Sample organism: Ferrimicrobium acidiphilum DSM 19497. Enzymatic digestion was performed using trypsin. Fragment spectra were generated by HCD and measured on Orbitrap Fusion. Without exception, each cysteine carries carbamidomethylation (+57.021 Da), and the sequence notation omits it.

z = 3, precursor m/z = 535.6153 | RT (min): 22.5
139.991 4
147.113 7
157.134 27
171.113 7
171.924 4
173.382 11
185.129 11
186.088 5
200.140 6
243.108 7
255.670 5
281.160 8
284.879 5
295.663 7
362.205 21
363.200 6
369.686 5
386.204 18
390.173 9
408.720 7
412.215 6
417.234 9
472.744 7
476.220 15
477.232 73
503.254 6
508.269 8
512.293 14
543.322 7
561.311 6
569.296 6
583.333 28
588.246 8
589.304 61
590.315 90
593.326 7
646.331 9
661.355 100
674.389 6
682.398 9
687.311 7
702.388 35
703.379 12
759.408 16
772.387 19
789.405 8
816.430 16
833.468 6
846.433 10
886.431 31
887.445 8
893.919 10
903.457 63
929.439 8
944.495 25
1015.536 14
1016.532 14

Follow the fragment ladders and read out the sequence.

With m/z 535.6153 and charge 3+, the precursor has a neutral mass of 1603.824 Da.

y-ion ladder, read starting at the C-terminus, from H2O plus a proton (19.018):
y1 147.113: +128.095 = K
y3 362.205: +215.092 = perhaps N + T, or Q + S (order unknown)
y4 477.232: +115.027 = D
y5 590.315: +113.083 = L/I
y6 661.355: +71.040 = A
y7 789.405: +128.050 = Q
y8 846.433: +57.028 = G
y9 903.457: +57.024 = G
y10 1016.532: +113.075 = L/I
Difference between MH+ and the last y ion: 588.30 = an unassigned stretch

Starting from a proton (1.007), the b series reads from the N-terminus:
b2 200.140: +199.133 = perhaps A + K (order unknown)
b4 476.220: +276.080 = perhaps E + M(+15.99) (order unknown)
b5 589.304: +113.084 = L/I
b6 702.388: +113.084 = L/I
b7 759.408: +57.020 = G
b8 816.430: +57.022 = G
b9 944.495: +128.065 = Q
b10 1015.536: +71.041 = A

The steps fix <gap 199.133><gap 276.080>LLGGQALD<gap 215.092>K, where a mass stands for residues that they leave open. Any L could be I.

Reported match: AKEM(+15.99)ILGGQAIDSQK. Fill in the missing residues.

199.133: AK, 199.132 by calculation
276.080: EM(+15.99), 276.078 by calculation
215.092: SQ, 215.091 by calculation
The whole peptide comes to 1603.824 Da, against 1603.824 measured.

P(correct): 99%
Fragment assignments: 147.113 = y1 | 362.205 = y3 | 477.232 = y4 | 590.315 = y5 | 295.663 = y5²⁺ | 661.355 = y6 | 789.405 = y7 | 846.433 = y8 | 903.457 = y9 | 1016.532 = y10 | 200.140 = b2 | 476.220 = b4 | 589.304 = b5 | 702.388 = b6 | 759.408 = b7 | 816.430 = b8 | 408.720 = b8²⁺ | 944.495 = b9 | 472.744 = b9²⁺ | 1015.536 = b10 | 508.269 = b10²⁺ | 772.387 = y7-NH3 | 386.204 = y7-H2O²⁺ | 886.431 = y9-NH3 | 561.311 = a5 | 674.389 = a6 | 157.134 = internal AI-CO | 171.113 = internal LG | 185.129 = internal AI | 186.088 = internal GQ | 243.108 = internal GGQ | 390.173 = internal EM(+15.99)I | 503.254 = internal EM(+15.99)IL